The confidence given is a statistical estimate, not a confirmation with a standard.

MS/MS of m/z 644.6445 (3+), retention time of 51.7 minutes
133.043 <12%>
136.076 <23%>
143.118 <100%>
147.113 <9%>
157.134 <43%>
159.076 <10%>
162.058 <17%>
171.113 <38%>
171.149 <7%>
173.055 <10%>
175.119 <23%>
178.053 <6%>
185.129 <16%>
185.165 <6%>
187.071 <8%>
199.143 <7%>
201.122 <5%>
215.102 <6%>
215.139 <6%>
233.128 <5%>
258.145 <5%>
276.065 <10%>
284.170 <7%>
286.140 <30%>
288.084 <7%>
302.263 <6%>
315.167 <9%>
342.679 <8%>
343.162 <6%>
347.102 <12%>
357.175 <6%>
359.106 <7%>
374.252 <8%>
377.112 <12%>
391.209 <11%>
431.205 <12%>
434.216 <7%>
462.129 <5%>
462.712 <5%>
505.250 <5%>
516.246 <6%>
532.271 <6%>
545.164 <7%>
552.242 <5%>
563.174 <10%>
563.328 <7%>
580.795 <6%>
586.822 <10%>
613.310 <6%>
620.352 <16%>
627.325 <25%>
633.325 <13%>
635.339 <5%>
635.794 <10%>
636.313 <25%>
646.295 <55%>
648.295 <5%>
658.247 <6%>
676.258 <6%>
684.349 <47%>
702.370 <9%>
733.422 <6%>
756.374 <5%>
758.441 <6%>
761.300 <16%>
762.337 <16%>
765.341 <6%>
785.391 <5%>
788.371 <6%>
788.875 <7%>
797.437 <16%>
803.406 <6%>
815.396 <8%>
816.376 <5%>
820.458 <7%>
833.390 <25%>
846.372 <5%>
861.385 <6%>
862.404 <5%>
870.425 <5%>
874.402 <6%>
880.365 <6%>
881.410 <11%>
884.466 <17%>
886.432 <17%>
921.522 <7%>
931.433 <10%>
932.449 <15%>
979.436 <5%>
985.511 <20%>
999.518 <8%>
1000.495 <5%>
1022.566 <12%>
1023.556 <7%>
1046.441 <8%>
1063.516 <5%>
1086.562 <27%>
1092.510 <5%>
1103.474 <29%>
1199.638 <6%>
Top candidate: AVDAC[Carbamidomethyl]DTLTTSLGPVM[Oxidation]HK
Probability: 99%
Next best: n/a
Modifications: carbamidomethylation on C5 and oxidation on M16 | Precursor mass error: -0.6 ppm | Matched intensity: 40% | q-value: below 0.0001 | Order not fixed by the main ion series: A1-V2, C5-T7, P14-V15
Matched peaks: [(133.043, "imm(C(cam))"), (143.118, "a2"), (147.113, "y1"), (171.113, "b2"), (258.145, "a3"), (284.170, "y2"), (286.140, "b3"), (342.679, "y6^2+"), (347.102, "int(DAC[Carbamidomethyl])"), (357.175, "b4"), (377.112, "int(C[Carbamidomethyl]DT)"), (431.205, "y3"), (462.129, "int(DAC[Carbamidomethyl]D)"), (563.328, "y5-CH4SO"), (620.352, "y6-CH4SO"), (627.325, "y5"), (684.349, "y6"), (756.374, "y14-CH4SO^2+"), (788.371, "y14^2+"), (788.875, "y14^2+ isotope"), (797.437, "y7"), (846.372, "b8"), (881.410, "y16^2+"), (884.466, "y8"), (985.511, "y9"), (1022.566, "y10-CH4SO"), (1086.562, "y10"), (1199.638, "y11")]

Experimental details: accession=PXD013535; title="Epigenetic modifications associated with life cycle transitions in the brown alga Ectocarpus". Origin (species): Ectocarpus siliculosus. The sample: strain: Ec32; material: histones from isolated nuclei; extract: acid-extracted histones, SDS-PAGE gel band, protease digest. The enzyme used for digestion was trypsin. Fragment spectra were generated by HCD and measured on Q Exactive HF-X.